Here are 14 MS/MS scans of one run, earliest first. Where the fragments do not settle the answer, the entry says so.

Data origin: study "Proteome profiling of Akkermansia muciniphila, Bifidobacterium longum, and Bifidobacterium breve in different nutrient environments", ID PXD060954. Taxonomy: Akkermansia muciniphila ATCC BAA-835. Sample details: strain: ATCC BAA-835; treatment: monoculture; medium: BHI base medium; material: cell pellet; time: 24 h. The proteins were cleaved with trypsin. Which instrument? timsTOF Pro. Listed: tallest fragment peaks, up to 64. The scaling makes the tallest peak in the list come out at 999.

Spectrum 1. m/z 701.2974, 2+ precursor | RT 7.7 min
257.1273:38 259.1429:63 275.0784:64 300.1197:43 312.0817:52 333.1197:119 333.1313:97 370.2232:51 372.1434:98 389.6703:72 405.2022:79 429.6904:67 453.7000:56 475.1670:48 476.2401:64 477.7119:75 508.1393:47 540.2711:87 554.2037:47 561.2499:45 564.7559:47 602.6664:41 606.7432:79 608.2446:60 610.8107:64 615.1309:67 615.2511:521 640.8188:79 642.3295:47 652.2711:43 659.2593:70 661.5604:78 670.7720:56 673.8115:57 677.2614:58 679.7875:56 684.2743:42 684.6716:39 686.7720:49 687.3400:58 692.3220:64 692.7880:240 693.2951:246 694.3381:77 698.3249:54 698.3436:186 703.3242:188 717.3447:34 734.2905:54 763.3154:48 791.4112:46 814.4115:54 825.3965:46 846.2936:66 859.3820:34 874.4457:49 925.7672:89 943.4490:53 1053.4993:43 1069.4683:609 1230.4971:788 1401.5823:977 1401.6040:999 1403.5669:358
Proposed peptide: TAC(+57.02)PNC(+57.02)GTYTTR - likely
Fragment annotation: y4 (540.2711) | y6 (698.3436) | y7²⁺ (429.6904) | y9 (1069.4683) | y10²⁺ (615.2511) | b3 (333.1197) | y10-NH3²⁺ (606.7432) | p (1401.5823)

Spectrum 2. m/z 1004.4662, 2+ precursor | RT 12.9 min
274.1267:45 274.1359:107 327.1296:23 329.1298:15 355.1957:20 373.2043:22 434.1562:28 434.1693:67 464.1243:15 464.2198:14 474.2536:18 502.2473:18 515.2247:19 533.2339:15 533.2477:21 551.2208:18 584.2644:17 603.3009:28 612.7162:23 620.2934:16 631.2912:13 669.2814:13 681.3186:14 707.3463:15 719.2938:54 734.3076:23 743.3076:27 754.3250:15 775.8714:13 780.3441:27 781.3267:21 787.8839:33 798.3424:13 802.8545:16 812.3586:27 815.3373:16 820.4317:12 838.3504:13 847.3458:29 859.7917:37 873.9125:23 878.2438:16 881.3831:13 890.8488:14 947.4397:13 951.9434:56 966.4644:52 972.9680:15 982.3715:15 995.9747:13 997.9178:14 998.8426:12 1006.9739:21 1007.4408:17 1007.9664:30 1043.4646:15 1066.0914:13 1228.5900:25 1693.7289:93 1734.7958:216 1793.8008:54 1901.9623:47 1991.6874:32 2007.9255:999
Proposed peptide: TLTGEYN(+0.98)GKPVQGEVC(+57.02)PAS - near certain
Elemental formula: C85H134N22O32S
Calculated monoisotopic mass: 2006.9255 Da
Intensity explained: 66%
From protein: Cytochrome-c peroxidase (Amuc_1091, B2UR32)
Species: Akkermansia muciniphila
Stretches of unproven order: T1-L2, T3-G4, Y6-N7, G8-K9, P10-V11, G13-E14, P17-A18
Fragment annotation: y3 (274.1359) | y4 (434.1693) | y5 (533.2339) | y7 (719.2938) | y8 (847.3458) | y10 (1043.4646) | y12 (1228.5900) | y17 (1793.8008) | b4 (373.2043) | b5 (502.2473) | b7 (780.3441) | b15²⁺ (787.8839) | b16 (1734.7958) | b18²⁺ (951.9434) | y5-H2O (515.2247) | y16-NH3²⁺ (838.3504) | b4-H2O (355.1957) | b9-H2O (947.4397) | a5 (474.2536) | p-NH3²⁺ (995.9747) | p (2007.9255)

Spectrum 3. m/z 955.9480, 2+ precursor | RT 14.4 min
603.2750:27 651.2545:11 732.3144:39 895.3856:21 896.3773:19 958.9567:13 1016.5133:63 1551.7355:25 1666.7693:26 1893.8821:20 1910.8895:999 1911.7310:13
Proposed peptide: MIDKDEYPQTAAIEMR - very likely
Elemental formula: C81H131N21O28S2
Calculated monoisotopic mass: 1909.8914 Da
Intensity explained: 94%
From protein: Glutamate decarboxylase (Amuc_0372, B2UN99)
Species: Akkermansia muciniphila
Stretches of unproven order: M1-I2, K4-D5, P8-R16
Fragment annotation: y9 (1016.5133) | y13 (1551.7355) | y14 (1666.7693) | b5 (603.2750) | b6 (732.3144) | b7 (895.3856) | p (1910.8895)

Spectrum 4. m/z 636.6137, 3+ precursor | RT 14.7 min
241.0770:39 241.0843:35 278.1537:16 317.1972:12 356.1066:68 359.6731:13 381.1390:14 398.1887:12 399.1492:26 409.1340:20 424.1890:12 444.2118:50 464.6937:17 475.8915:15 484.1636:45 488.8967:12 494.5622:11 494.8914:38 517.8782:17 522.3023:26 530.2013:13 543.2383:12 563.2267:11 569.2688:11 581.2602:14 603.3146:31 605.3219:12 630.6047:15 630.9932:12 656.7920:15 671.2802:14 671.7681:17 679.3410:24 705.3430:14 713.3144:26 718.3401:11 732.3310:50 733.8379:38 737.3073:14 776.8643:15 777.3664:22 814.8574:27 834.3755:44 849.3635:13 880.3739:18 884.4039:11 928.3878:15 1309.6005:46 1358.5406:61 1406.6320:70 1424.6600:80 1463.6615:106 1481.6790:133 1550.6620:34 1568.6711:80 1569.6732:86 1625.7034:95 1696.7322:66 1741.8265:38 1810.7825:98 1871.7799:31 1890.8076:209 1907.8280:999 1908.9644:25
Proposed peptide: (-18.01)-EEDAGPTNHWADPVEMK - toss-up
Fragment annotation: y2 (278.1537) | y5 (603.3146) | y6 (718.3401) | y6²⁺ (359.6731) | y12 (1424.6600) | y13 (1481.6790) | y14²⁺ (776.8643) | y15²⁺ (834.3755) | b2 (241.0843) | b3 (356.1066) | b5 (484.1636) | y11-H2O (1309.6005) | y12-H2O (1406.6320) | y13-H2O (1463.6615) | y13-H2O²⁺ (732.3310) | b4-H2O (409.1340) | p-H2O³⁺ (630.6047) | p (1907.8280) | y14²⁺+i (777.3664)

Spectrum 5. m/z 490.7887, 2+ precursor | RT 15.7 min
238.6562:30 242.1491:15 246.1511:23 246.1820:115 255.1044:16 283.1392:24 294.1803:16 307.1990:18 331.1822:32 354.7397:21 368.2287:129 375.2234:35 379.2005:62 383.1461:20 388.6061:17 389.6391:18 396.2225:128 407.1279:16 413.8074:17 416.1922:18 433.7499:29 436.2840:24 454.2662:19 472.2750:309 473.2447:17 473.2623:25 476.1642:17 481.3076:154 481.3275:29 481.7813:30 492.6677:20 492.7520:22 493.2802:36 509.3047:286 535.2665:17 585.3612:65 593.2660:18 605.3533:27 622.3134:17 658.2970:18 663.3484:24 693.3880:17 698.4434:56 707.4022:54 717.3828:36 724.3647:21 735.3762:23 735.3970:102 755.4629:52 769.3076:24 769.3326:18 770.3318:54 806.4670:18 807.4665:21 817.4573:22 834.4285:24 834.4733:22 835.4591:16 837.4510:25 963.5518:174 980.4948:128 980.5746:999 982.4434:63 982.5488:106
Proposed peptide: KN(-17.03)GLLPEVK - likely
Fragment annotation: y2 (246.1820) | y3 (375.2234) | y4 (472.2750) | y5 (585.3612) | y6 (698.4434) | y7 (755.4629) | b3 (283.1392) | b4 (396.2225) | b5 (509.3047) | b7 (735.3970) | b8 (834.4733) | y4-H2O (454.2662) | y8-NH3 (835.4591) | b4-NH3 (379.2005) | b5-H2O²⁺ (246.1511) | b7-H2O (717.3828) | a4 (368.2287) | a7 (707.4022) | p-H2O²⁺ (481.7813) | p (980.5746)

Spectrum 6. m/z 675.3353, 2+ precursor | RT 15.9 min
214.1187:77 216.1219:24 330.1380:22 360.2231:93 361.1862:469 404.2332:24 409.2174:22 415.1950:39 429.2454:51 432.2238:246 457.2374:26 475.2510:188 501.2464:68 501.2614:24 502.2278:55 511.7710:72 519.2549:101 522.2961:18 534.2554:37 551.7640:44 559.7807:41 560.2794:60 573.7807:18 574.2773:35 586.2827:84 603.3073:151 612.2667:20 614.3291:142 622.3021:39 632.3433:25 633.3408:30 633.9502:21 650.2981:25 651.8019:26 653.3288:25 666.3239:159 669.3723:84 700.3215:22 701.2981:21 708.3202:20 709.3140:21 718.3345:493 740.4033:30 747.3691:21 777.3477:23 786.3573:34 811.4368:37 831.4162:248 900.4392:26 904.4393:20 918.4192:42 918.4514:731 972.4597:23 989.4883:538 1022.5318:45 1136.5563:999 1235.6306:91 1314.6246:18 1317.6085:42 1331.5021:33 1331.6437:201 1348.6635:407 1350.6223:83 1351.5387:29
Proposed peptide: NVFASIDQN(+0.98)GVGK - near certain
Elemental formula: C58H92N16O21
Calculated monoisotopic mass: 1348.6623 Da
Intensity explained: 71%
From protein: Pyruvate, phosphate dikinase (Amuc_1974, B2UNS1)
Species: Akkermansia muciniphila
Stretches of unproven order: G10-K13
Fragment annotation: y4 (360.2231) | y5 (475.2510) | y6 (603.3073) | y7 (718.3345) | y8 (831.4162) | y9 (918.4514) | y10 (989.4883) | y11 (1136.5563) | y12 (1235.6306) | b2 (214.1187) | b3 (361.1862) | b4 (432.2238) | b5 (519.2549) | b6 (632.3433) | b7 (747.3691) | y6-NH3 (586.2827) | y7-H2O (700.3215) | y9-H2O (900.4392) | y11-H2O²⁺ (559.7807) | b4-NH3 (415.1950) | b5-H2O (501.2464) | b5-NH3 (502.2278) | b6-H2O (614.3291)

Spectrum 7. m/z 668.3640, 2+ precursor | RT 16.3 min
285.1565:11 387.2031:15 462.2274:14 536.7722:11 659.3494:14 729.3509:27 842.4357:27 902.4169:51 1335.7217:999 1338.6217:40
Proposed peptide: VRDEATGLFTVK - toss-up
Fragment annotation: b7 (729.3509) | b8 (842.4357) | b10-H2O²⁺ (536.7722) | p-H2O²⁺ (659.3494) | p (1335.7217)

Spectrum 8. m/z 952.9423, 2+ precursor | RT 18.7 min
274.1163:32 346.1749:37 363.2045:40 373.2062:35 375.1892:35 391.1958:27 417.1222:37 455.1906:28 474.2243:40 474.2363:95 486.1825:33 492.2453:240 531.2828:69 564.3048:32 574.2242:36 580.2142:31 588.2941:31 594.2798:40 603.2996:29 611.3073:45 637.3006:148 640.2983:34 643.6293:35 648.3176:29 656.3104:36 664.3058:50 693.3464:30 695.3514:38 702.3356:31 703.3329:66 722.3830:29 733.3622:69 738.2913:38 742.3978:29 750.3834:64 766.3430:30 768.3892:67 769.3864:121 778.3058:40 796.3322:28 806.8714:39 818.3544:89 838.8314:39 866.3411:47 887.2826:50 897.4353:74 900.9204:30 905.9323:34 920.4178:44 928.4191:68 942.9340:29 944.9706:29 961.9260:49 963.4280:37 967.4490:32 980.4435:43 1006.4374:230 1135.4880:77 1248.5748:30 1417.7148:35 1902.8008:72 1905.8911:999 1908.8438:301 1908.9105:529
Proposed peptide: GFSVTYLESTDGDDAGIR at M+2 - very likely
Elemental formula: C81H123N21O32
Calculated monoisotopic mass: 1901.8643 Da
Intensity explained: 29%
From protein: Peptide chain release factor 2 (prfB, B2UMD9)
Species: Akkermansia muciniphila
Stretches of unproven order: G1-V4, S9-T10, G12-D13, D14-R18
Fragment annotation: y5 (531.2828) | y7 (703.3329) | y8 (818.3544) | y10 (1006.4374) | y11 (1135.4880) | y12 (1248.5748) | b4 (391.1958) | b5 (492.2453) | b7 (768.3892) | b8 (897.4353) | b3-H2O (274.1163) | b5-H2O (474.2363) | b6-H2O (637.3006) | b7-H2O (750.3834) | p-H2O²⁺ (942.9340) | b7+i (769.3864)

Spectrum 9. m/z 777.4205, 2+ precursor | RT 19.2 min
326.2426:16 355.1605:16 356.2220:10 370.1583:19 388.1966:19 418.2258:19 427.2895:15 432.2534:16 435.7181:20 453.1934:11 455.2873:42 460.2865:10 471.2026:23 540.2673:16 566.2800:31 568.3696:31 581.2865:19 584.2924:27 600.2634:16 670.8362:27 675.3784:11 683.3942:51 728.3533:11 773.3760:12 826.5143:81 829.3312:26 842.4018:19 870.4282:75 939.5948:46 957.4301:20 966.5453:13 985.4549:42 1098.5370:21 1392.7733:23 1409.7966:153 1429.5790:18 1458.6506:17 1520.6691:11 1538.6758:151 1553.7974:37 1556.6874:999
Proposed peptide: VILEIDPPEDGISR at M+1 - very likely
Elemental formula: C68H113N17O24
Calculated monoisotopic mass: 1551.8144 Da
Intensity explained: 16%
From protein: GCN5-related N-acetyltransferase (Amuc_1271, B2URL1)
Species: Akkermansia muciniphila
Stretches of unproven order: V1-I2, P8-D10, G11-R14
Fragment annotation: y4 (432.2534) | y7 (773.3760) | y8 (870.4282) | y8²⁺ (435.7181) | y9 (985.4549) | y10 (1098.5370) | y12²⁺ (670.8362) | b3 (326.2426) | b4 (455.2873) | b5 (568.3696) | b6 (683.3942) | a4 (427.2895)

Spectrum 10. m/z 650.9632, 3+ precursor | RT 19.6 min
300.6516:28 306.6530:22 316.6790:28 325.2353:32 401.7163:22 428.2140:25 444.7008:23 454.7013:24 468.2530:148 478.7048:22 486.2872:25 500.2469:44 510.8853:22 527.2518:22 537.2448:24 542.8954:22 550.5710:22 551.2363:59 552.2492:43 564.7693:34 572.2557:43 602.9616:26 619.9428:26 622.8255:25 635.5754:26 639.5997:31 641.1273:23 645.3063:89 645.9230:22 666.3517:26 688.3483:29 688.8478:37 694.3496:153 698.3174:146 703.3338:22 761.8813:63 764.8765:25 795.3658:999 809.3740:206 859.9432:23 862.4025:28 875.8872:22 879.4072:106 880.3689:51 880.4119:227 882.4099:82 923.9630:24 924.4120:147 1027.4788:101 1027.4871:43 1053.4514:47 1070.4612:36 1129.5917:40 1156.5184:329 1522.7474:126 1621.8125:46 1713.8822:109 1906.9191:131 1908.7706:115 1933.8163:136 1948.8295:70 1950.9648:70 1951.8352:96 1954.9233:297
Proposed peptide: RPVDPEDAFEPFGW(+31.99)EK - very likely
Elemental formula: C89H123N21O29
Calculated monoisotopic mass: 1949.8796 Da
Intensity explained: 50%
From protein: Amino acid permease-associated region (Amuc_0037, B2UL95)
Species: Akkermansia muciniphila
Stretches of unproven order: R1-D4, P5-E6, G13-K16
Fragment annotation: y4 (551.2363) | y5 (698.3174) | y6 (795.3658) | y7 (924.4120) | b4 (468.2530) | b6 (694.3496) | b7 (809.3740) | b8 (880.4119) | b9 (1027.4871) | b10 (1156.5184) | y8-H2O (1053.4514) | b8-H2O (862.4025) | a3 (325.2353) | a6 (666.3517)

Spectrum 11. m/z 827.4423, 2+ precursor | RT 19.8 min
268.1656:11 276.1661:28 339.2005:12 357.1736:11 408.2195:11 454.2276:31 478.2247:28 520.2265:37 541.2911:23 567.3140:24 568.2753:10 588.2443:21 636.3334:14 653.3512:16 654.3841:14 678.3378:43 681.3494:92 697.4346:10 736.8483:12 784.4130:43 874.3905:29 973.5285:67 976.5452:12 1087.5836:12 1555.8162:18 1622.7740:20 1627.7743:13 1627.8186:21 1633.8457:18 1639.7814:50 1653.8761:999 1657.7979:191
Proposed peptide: PLGADLNPVVSISDTR - near certain
Elemental formula: C71H120N20O25
Calculated monoisotopic mass: 1652.8733 Da
Intensity explained: 70%
From protein: Uncharacterized protein (Amuc_0513, B2UNY1)
Species: Akkermansia muciniphila
Stretches of unproven order: P1-G3, P8-V10, S11-I12, S13-D14, T15-R16
Fragment annotation: y2 (276.1661) | y4 (478.2247) | y6 (678.3378) | y9 (973.5285) | y10 (1087.5836) | b3 (268.1656) | b4 (339.2005) | b5 (454.2276) | b6 (567.3140) | b7 (681.3494) | b10 (976.5452) | p (1653.8761)

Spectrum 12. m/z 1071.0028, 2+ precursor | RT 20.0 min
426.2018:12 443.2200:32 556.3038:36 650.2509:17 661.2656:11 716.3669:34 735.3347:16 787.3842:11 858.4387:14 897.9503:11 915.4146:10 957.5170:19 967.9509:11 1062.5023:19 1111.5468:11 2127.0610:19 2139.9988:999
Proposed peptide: PMSGYNGNVYTVAAALENNR - toss-up
Fragment annotation: y6 (716.3669) | y8 (858.4387) | y9 (957.5170) | b6 (650.2509) | p-NH3²⁺ (1062.5023)

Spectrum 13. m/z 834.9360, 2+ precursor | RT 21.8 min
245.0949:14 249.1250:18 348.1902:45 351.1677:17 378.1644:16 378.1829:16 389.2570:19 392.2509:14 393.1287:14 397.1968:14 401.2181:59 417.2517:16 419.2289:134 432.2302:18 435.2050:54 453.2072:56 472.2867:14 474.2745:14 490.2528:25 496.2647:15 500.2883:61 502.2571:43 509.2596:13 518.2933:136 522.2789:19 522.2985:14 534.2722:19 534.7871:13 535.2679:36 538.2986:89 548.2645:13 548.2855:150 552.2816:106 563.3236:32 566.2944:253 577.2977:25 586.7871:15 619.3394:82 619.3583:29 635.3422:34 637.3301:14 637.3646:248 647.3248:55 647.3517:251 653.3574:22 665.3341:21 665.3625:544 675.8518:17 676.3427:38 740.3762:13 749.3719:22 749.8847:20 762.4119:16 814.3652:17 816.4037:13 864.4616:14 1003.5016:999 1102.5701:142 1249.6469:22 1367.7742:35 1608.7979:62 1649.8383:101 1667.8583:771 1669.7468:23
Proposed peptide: LGFTFVPTGETTLER at M+1 - near certain
Elemental formula: C76H118N18O24
Calculated monoisotopic mass: 1666.8566 Da
Intensity explained: 79%
From protein: YidE/YbjL duplication (Amuc_0856, B2UQF4)
Species: Akkermansia muciniphila
Stretches of unproven order: L1-G2, T8-E10, L13-R15
Fragment annotation: y3 (417.2517) | y4 (518.2933) | y5 (619.3394) | y9 (1003.5016) | y9²⁺ (502.2571) | y10 (1102.5701) | y11 (1249.6469) | y12²⁺ (675.8518) | y13²⁺ (749.3719) | b4 (419.2289) | b5 (566.2944) | b6 (665.3625) | b7 (762.4119) | y4-H2O (500.2883) | y13-H2O²⁺ (740.3762) | b4-H2O (401.2181) | b5-H2O (548.2855) | b6-H2O (647.3517) | a5 (538.2986) | a6 (637.3646) | p (1667.8583) | FT internal (249.1250) | TFV internal (348.1902)

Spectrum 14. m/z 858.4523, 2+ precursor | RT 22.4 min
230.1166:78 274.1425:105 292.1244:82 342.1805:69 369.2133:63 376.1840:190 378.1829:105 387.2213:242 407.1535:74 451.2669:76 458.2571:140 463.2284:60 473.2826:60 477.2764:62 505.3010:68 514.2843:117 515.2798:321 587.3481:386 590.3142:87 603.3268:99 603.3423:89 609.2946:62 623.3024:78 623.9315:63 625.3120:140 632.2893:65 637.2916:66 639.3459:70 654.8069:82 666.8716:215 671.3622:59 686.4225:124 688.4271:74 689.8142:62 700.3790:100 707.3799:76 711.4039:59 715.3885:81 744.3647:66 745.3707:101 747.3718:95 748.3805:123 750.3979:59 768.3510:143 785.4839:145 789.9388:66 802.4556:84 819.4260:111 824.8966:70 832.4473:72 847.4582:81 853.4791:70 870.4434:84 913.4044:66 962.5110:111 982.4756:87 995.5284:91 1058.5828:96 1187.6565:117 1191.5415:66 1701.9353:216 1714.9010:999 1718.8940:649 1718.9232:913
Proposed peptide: IFDSGFTYVVGGNLVK - very likely
Elemental formula: C81H122N18O23
Calculated monoisotopic mass: 1714.8930 Da
Intensity explained: 13%
From protein: Glyceraldehyde-3-phosphate dehydrogenase (Amuc_1417, B2UKW7)
Species: Akkermansia muciniphila
Stretches of unproven order: I1-D3, S4-T7, G11-K16
Fragment annotation: y6 (587.3481) | y7 (686.4225) | y8 (785.4839) | b3 (376.1840) | b7 (768.3510) | y11-NH3²⁺ (590.3142) | b8-H2O (913.4044)